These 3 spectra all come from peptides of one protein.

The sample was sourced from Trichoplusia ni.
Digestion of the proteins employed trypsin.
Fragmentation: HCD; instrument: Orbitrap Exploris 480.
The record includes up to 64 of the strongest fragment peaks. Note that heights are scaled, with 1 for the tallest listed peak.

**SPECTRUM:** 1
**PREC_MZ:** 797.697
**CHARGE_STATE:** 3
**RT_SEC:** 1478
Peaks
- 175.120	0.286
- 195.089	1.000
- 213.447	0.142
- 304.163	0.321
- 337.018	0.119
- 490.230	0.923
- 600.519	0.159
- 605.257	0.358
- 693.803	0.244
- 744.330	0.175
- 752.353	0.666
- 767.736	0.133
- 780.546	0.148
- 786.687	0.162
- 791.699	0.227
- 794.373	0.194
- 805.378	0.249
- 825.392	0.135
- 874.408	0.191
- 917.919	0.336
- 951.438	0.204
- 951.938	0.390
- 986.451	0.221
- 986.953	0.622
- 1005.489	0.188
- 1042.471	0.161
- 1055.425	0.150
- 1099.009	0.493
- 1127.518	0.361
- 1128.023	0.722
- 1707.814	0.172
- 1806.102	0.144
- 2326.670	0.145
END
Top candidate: HGPQHSMRPENDTVSLN(+0.98)GEER (prob. 99%)
Assignments: [(175.12, "y1"), (304.16, "y2"), (490.23, "y4"), (605.26, "y5"), (805.38, "y7"), (1005.49, "y9"), (874.41, "y15(2+)"), (917.92, "y16(2+)"), (986.45, "y17(2+)"), (1099.01, "y19(2+)"), (1127.52, "y20(2+)"), (195.09, "b2"), (693.80, "b12(2+)"), (744.33, "b13(2+)"), (951.44, "b17(2+)"), (791.70, "precursor-H2O(3+)"), (951.94, "b17(2+) M+1"), (1128.02, "y20(2+) M+1")]

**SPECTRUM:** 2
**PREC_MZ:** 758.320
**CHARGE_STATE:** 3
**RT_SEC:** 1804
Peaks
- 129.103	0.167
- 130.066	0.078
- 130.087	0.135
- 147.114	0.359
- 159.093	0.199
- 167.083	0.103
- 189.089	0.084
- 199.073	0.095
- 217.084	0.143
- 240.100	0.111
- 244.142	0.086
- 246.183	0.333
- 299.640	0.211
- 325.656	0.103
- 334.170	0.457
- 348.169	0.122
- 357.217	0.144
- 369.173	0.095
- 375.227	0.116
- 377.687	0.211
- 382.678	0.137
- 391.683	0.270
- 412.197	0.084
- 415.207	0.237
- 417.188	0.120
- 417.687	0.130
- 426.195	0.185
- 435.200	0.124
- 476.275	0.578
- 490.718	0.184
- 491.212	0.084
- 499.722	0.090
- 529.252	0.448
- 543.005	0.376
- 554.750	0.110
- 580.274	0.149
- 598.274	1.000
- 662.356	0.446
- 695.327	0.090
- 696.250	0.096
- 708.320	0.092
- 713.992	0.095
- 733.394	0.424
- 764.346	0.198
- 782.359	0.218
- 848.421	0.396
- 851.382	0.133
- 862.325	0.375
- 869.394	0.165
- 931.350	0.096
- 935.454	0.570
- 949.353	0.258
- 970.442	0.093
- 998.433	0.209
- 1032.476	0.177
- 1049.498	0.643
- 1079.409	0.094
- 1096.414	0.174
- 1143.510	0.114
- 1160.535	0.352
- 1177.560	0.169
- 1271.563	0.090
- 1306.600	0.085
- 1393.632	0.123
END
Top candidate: RSGNNS(+79.97)PSSEQNSDAWTEVK (prob. 99%)
Assignments: [(147.11, "y1"), (246.18, "y2"), (375.23, "y3"), (476.28, "y4"), (662.36, "y5"), (733.39, "y6"), (848.42, "y7"), (935.45, "y8"), (1049.50, "y9"), (1177.56, "y10"), (1306.60, "y11"), (1393.63, "y12"), (244.14, "b2"), (415.21, "b4"), (529.25, "b5"), (696.25, "b6"), (1096.41, "b10"), (129.10, "y1-H2O"), (130.09, "y1-NH3"), (357.22, "y3-H2O"), (1032.48, "y9-NH3"), (1160.54, "y10-NH3"), (580.27, "y10-H2O(2+)"), (598.27, "b6-H3PO4"), (299.64, "b6-H3PO4(2+)"), (695.33, "b7-H3PO4"), (348.17, "b7-H3PO4(2+)"), (782.36, "b8-H3PO4"), (862.33, "b8-H2O"), (391.68, "b8-H3PO4(2+)"), (869.39, "b9-H3PO4"), (949.35, "b9-H2O"), (435.20, "b9-H3PO4(2+)"), (998.43, "b10-H3PO4"), (499.72, "b10-H3PO4(2+)"), (189.09, "internal SE-CO"), (199.07, "internal SE-H2O"), (217.08, "internal SE"), (159.09, "imm. W")]

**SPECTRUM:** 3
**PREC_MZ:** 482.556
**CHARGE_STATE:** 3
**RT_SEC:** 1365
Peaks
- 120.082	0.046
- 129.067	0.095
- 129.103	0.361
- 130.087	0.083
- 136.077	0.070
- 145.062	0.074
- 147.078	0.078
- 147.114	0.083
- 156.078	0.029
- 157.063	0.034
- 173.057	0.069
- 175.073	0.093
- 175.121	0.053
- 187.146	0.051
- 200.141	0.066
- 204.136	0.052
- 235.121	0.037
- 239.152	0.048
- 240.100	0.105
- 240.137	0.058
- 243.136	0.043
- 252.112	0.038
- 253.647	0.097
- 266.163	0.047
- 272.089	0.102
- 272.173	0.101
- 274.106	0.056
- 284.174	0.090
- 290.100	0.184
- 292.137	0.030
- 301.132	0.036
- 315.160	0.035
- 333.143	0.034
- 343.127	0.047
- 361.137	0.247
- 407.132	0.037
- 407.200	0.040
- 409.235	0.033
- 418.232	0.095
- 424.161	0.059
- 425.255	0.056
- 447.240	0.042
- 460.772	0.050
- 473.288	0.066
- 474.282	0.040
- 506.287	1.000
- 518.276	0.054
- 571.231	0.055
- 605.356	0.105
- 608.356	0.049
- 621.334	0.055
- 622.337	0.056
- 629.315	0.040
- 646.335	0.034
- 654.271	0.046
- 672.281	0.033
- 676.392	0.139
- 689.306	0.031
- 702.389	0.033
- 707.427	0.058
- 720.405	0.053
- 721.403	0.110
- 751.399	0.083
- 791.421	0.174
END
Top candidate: (+43.01)-ENHFTQQAYHK (prob. 90%)
Assignments: [(147.11, "y1"), (284.17, "y2"), (447.24, "y3"), (518.28, "y4"), (646.34, "y5"), (173.06, "b1"), (424.16, "b3"), (571.23, "b4"), (672.28, "b5"), (129.10, "y1-H2O"), (130.09, "y1-NH3"), (266.16, "y2-H2O"), (629.32, "y5-NH3"), (315.16, "y5-NH3(2+)"), (407.13, "b3-NH3"), (654.27, "b5-H2O"), (145.06, "a1"), (120.08, "imm. F"), (136.08, "imm. Y")]

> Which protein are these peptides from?
La-related protein 1-like (LOC113508673, A0A7E5X2W4).

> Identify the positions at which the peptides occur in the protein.
HGPQHSMRPENDTVSLNGEER (333-353), RSGNNSPSSEQNSDAWTEVK (758-777), ENHFTQQAYHK (1038-1048).

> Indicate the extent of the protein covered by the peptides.
Out of 1282 residues, 52; that is 4%.